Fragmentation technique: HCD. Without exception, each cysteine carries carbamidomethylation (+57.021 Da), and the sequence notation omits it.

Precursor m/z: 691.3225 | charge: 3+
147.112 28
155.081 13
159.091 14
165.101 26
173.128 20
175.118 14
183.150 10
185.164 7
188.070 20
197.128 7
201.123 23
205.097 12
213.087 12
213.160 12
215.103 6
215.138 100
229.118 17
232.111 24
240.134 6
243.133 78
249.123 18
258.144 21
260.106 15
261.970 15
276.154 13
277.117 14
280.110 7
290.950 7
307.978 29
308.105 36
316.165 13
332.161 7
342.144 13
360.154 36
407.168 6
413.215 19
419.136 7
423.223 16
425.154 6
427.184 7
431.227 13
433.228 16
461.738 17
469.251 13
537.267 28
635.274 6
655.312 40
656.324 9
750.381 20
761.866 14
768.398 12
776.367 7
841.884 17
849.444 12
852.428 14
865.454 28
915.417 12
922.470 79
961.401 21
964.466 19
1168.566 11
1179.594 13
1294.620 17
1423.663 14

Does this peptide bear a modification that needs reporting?
No modifications to list.

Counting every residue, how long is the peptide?
17 residues.

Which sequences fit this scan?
{"IEFCVEDSKDVNVNFEK": 0.99}

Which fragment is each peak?
y1 at 147.112; a2 at 215.138; b2 at 243.133; y2-H2O at 258.144; y2 at 276.154; y3 at 423.223; y4 at 537.267; y6 at 750.381; y13^2+ at 761.866; y14^2+ at 841.884; y7 at 849.444; y15^2+ at 915.417; y8 at 964.466; y10 at 1179.594; y11 at 1294.620; y12 at 1423.663

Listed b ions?
b2.